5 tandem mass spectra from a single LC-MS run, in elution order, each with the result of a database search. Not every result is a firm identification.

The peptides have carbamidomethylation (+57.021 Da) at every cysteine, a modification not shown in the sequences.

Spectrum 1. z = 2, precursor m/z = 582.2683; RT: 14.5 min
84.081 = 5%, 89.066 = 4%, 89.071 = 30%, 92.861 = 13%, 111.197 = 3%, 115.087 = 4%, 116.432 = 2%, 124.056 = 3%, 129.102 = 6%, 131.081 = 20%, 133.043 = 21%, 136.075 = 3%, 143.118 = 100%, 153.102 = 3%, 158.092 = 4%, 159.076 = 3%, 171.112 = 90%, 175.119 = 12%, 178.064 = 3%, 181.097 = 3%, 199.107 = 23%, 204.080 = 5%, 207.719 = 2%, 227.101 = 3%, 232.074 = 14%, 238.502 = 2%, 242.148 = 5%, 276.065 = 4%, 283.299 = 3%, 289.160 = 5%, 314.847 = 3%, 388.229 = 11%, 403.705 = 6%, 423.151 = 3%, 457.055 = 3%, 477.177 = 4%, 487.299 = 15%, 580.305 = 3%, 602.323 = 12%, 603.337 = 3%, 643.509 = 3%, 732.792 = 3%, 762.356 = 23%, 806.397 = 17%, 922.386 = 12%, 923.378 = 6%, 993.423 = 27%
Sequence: AVACCDVVNR
Assignment confidence: likely
Fragment ions:
84.081 = 5% n/a, 89.066 = 4% n/a, 89.071 = 30% n/a, 92.861 = 13% n/a, 111.197 = 3% n/a, 115.087 = 4% n/a, 116.432 = 2% n/a, 124.056 = 3% n/a, 129.102 = 6% n/a, 131.081 = 20% n/a, 133.043 = 21% C(cam) immonium, 136.075 = 3% n/a, 143.118 = 100% a2, 153.102 = 3% b2-18, 158.092 = 4% y1-17, 159.076 = 3% n/a, 171.112 = 90% b2, 175.119 = 12% y1, 178.064 = 3% n/a, 181.097 = 3% n/a, 199.107 = 23% n/a, 204.080 = 5% int(AC-28), 207.719 = 2% n/a, 227.101 = 3% n/a, 232.074 = 14% int(AC), 238.502 = 2% n/a, 242.148 = 5% b3, 276.065 = 4% int(CD), 283.299 = 3% n/a, 289.160 = 5% y2, 314.847 = 3% n/a, 388.229 = 11% y3, 403.705 = 6% n/a, 423.151 = 3% n/a, 457.055 = 3% n/a, 477.177 = 4% n/a, 487.299 = 15% y4, 580.305 = 3% n/a, 602.323 = 12% y5, 603.337 = 3% n/a, 643.509 = 3% n/a, 732.792 = 3% n/a, 762.356 = 23% y6, 806.397 = 17% n/a, 922.386 = 12% y7, 923.378 = 6% n/a, 993.423 = 27% y8

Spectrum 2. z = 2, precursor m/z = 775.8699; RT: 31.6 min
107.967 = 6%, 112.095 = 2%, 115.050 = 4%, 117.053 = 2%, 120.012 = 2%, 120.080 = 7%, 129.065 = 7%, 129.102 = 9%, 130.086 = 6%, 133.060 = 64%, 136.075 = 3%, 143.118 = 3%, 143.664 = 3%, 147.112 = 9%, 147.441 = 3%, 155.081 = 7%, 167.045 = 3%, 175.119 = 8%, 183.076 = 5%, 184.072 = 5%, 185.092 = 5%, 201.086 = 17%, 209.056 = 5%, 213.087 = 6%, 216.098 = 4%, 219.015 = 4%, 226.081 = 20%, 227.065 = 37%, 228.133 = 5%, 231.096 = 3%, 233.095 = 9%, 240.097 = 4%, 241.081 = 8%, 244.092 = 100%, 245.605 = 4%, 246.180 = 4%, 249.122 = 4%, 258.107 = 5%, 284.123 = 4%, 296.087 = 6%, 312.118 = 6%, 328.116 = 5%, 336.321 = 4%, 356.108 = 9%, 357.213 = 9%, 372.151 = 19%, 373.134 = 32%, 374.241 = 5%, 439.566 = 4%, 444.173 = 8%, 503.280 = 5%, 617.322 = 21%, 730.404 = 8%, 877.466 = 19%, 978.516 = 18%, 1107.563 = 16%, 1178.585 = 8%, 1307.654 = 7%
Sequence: DQEAEAFITEQ(deam)IR
Assignment confidence: likely
Fragment ions:
107.967 = 6% n/a, 112.095 = 2% n/a, 115.050 = 4% n/a, 117.053 = 2% n/a, 120.012 = 2% n/a, 120.080 = 7% F immonium, 129.065 = 7% n/a, 129.102 = 9% n/a, 130.086 = 6% n/a, 133.060 = 64% n/a, 136.075 = 3% n/a, 143.118 = 3% n/a, 143.664 = 3% n/a, 147.112 = 9% n/a, 147.441 = 3% n/a, 155.081 = 7% n/a, 167.045 = 3% n/a, 175.119 = 8% y1, 183.076 = 5% int(EA-18), 184.072 = 5% n/a, 185.092 = 5% n/a, 201.086 = 17% int(EA), 209.056 = 5% n/a, 213.087 = 6% int(TE-18), 216.098 = 4% a2, 219.015 = 4% n/a, 226.081 = 20% b2-18, 227.065 = 37% b2-17, 228.133 = 5% n/a, 231.096 = 3% int(TE), 233.095 = 9% n/a, 240.097 = 4% int(QE-18), 241.081 = 8% n/a, 244.092 = 100% b2, 245.605 = 4% n/a, 246.180 = 4% n/a, 249.122 = 4% n/a, 258.107 = 5% int(QE), 284.123 = 4% n/a, 296.087 = 6% n/a, 312.118 = 6% n/a, 328.116 = 5% n/a, 336.321 = 4% n/a, 356.108 = 9% b3-17, 357.213 = 9% n/a, 372.151 = 19% n/a, 373.134 = 32% b3, 374.241 = 5% n/a, 439.566 = 4% n/a, 444.173 = 8% b4, 503.280 = 5% n/a, 617.322 = 21% n/a, 730.404 = 8% n/a, 877.466 = 19% n/a, 978.516 = 18% y8, 1107.563 = 16% y9, 1178.585 = 8% y10, 1307.654 = 7% y11

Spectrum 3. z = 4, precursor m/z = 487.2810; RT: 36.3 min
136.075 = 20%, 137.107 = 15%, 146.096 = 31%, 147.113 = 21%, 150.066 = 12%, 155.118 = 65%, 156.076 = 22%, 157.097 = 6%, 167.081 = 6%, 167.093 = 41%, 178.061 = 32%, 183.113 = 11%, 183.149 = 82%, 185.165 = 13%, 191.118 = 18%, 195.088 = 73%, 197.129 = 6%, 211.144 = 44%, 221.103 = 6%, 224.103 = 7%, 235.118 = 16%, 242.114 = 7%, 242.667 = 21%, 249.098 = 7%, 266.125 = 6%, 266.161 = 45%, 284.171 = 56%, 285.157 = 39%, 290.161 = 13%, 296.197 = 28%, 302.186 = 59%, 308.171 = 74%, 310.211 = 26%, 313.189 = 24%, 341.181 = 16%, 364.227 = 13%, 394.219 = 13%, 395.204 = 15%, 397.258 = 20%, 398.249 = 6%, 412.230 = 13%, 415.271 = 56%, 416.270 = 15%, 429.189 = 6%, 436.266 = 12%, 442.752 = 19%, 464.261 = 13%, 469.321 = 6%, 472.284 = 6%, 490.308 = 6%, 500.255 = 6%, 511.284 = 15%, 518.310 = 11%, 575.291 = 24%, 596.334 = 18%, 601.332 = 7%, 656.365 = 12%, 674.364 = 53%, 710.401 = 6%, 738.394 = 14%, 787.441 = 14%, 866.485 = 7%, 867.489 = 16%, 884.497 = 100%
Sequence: (+26)-FKLPSGVIGHPIVYQHK
Assignment confidence: likely
Fragment ions:
136.075 = 20% Y immonium, 137.107 = 15% n/a, 146.096 = 31% a1, 147.113 = 21% y1, 150.066 = 12% n/a, 155.118 = 65% n/a, 156.076 = 22% n/a, 157.097 = 6% int(GV), 167.081 = 6% n/a, 167.093 = 41% int(GH-28), 178.061 = 32% n/a, 183.113 = 11% n/a, 183.149 = 82% int(LP-28), 185.165 = 13% n/a, 191.118 = 18% n/a, 195.088 = 73% int(GH), 197.129 = 6% n/a, 211.144 = 44% int(LP), 221.103 = 6% n/a, 224.103 = 7% int(PSG-18), 235.118 = 16% int(HP), 242.114 = 7% int(PSG), 242.667 = 21% n/a, 249.098 = 7% n/a, 266.125 = 6% int(QH), 266.161 = 45% y2-18, 284.171 = 56% y2, 285.157 = 39% b2-17, 290.161 = 13% n/a, 296.197 = 28% n/a, 302.186 = 59% b2, 308.171 = 74% int(IGH), 310.211 = 26% int(PIV), 313.189 = 24% n/a, 341.181 = 16% int(PSGV), 364.227 = 13% n/a, 394.219 = 13% y6^2+, 395.204 = 15% y3-17, 397.258 = 20% b3-18, 398.249 = 6% b3-17, 412.230 = 13% y3, 415.271 = 56% b3, 416.270 = 15% n/a, 429.189 = 6% int(YQH), 436.266 = 12% n/a, 442.752 = 19% y7^2+, 464.261 = 13% n/a, 469.321 = 6% n/a, 472.284 = 6% n/a, 490.308 = 6% n/a, 500.255 = 6% n/a, 511.284 = 15% y8^2+, 518.310 = 11% n/a, 575.291 = 24% y4, 596.334 = 18% y10^2+, 601.332 = 7% int(PIVYQ), 656.365 = 12% b6, 674.364 = 53% y5, 710.401 = 6% n/a, 738.394 = 14% int(PIVYQH), 787.441 = 14% y6, 866.485 = 7% n/a, 867.489 = 16% n/a, 884.497 = 100% y7

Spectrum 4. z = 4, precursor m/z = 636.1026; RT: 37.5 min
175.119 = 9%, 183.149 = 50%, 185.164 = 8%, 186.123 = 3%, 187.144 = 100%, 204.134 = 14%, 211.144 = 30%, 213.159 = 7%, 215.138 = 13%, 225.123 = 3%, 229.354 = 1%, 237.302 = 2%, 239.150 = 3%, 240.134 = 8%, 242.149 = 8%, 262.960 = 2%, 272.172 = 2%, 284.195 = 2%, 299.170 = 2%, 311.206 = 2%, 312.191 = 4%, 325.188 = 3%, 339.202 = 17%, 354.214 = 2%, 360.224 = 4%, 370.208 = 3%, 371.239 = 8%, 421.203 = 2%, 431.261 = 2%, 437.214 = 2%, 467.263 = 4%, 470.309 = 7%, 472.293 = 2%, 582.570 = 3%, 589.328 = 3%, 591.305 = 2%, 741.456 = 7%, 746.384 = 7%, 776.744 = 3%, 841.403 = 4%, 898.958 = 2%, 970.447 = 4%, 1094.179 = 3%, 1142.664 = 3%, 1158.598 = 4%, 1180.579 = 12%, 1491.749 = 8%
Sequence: TIPLQAGLQKPLTPIETEGTAGVGK with a sodium ion in place of a proton (+21.982 Da); the site is not settled
Assignment confidence: toss-up
Fragment ions:
175.119 = 9% n/a, 183.149 = 50% int(IP-28), 185.164 = 8% n/a, 186.123 = 3% y2-18, 187.144 = 100% a2, 204.134 = 14% y2, 211.144 = 30% int(IP), 213.159 = 7% n/a, 215.138 = 13% b2, 225.123 = 3% n/a, 229.354 = 1% n/a, 237.302 = 2% n/a, 239.150 = 3% n/a, 240.134 = 8% n/a, 242.149 = 8% int(LQ), 262.960 = 2% n/a, 272.172 = 2% n/a, 284.195 = 2% a3, 299.170 = 2% int(GLQ), 311.206 = 2% n/a, 312.191 = 4% b3, 325.188 = 3% n/a, 339.202 = 17% int(PLQ), 354.214 = 2% int(QKP), 360.224 = 4% y4, 370.208 = 3% int(LQAG), 371.239 = 8% n/a, 421.203 = 2% y9^2+, 431.261 = 2% y5, 437.214 = 2% n/a, 467.263 = 4% int(PLQAG), 470.309 = 7% n/a, 472.293 = 2% n/a, 582.570 = 3% y23^4+, 589.328 = 3% y7, 591.305 = 2% n/a, 741.456 = 7% n/a, 746.384 = 7% y15^2+, 776.744 = 3% n/a, 841.403 = 4% y9, 898.958 = 2% n/a, 970.447 = 4% y10, 1094.179 = 3% n/a, 1142.664 = 3% n/a, 1158.598 = 4% n/a, 1180.579 = 12% y12, 1491.749 = 8% y15

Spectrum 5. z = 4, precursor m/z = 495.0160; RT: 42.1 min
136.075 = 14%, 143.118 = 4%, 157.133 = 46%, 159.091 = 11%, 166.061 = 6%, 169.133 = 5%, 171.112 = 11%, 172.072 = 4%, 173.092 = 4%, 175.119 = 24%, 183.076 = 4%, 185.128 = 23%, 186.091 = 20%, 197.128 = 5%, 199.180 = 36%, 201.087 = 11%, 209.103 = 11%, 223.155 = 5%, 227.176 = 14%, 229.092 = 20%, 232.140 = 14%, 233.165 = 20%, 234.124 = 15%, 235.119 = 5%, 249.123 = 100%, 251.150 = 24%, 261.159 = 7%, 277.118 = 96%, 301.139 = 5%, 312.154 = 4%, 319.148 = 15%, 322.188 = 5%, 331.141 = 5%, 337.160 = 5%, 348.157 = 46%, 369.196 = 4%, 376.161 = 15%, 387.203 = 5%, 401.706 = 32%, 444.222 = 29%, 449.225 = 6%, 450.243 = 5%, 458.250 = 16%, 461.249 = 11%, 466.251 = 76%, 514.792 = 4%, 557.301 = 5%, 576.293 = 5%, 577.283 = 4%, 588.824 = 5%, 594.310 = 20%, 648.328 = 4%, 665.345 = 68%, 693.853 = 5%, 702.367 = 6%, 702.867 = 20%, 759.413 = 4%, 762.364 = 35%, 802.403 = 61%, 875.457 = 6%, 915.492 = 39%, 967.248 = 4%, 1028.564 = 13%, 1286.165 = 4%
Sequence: ATSATLQELLSHPAPDLGR
Assignment confidence: toss-up
Fragment ions:
136.075 = 14% n/a, 143.118 = 4% n/a, 157.133 = 46% n/a, 159.091 = 11% n/a, 166.061 = 6% n/a, 169.133 = 5% n/a, 171.112 = 11% n/a, 172.072 = 4% n/a, 173.092 = 4% b2, 175.119 = 24% y1, 183.076 = 4% n/a, 185.128 = 23% n/a, 186.091 = 20% n/a, 197.128 = 5% n/a, 199.180 = 36% n/a, 201.087 = 11% n/a, 209.103 = 11% n/a, 223.155 = 5% n/a, 227.176 = 14% n/a, 229.092 = 20% n/a, 232.140 = 14% y2, 233.165 = 20% n/a, 234.124 = 15% n/a, 235.119 = 5% n/a, 249.123 = 100% n/a, 251.150 = 24% n/a, 261.159 = 7% n/a, 277.118 = 96% n/a, 301.139 = 5% n/a, 312.154 = 4% n/a, 319.148 = 15% n/a, 322.188 = 5% n/a, 331.141 = 5% n/a, 337.160 = 5% n/a, 348.157 = 46% n/a, 369.196 = 4% n/a, 376.161 = 15% n/a, 387.203 = 5% n/a, 401.706 = 32% n/a, 444.222 = 29% n/a, 449.225 = 6% n/a, 450.243 = 5% n/a, 458.250 = 16% n/a, 461.249 = 11% n/a, 466.251 = 76% n/a, 514.792 = 4% n/a, 557.301 = 5% y5, 576.293 = 5% n/a, 577.283 = 4% n/a, 588.824 = 5% n/a, 594.310 = 20% n/a, 648.328 = 4% n/a, 665.345 = 68% n/a, 693.853 = 5% n/a, 702.367 = 6% b14-17^2+, 702.867 = 20% n/a, 759.413 = 4% b15^2+, 762.364 = 35% n/a, 802.403 = 61% b8, 875.457 = 6% n/a, 915.492 = 39% b9, 967.248 = 4% n/a, 1028.564 = 13% b10, 1286.165 = 4% n/a

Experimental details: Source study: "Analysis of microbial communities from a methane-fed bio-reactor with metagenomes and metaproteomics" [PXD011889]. Urea lysis with sonication, reduction/alkylation, two-step trypsin digestion, high-pH reverse-phase fractionation pooled into four fractions; nanoLC (EASY-nLC 1000) C18 gradient, NSI, Q Exactive Plus data-dependent MS/MS (top 20). Recorded for this sample: organism: bioreactor microbial community (Methylocystis, Pseudoxanthomonas, Meiothermus); treatment: methane with selenate as electron acceptor. The sample was digested using trypsin. Precursors were fragmented using HCD; instrument: Q Exactive Plus.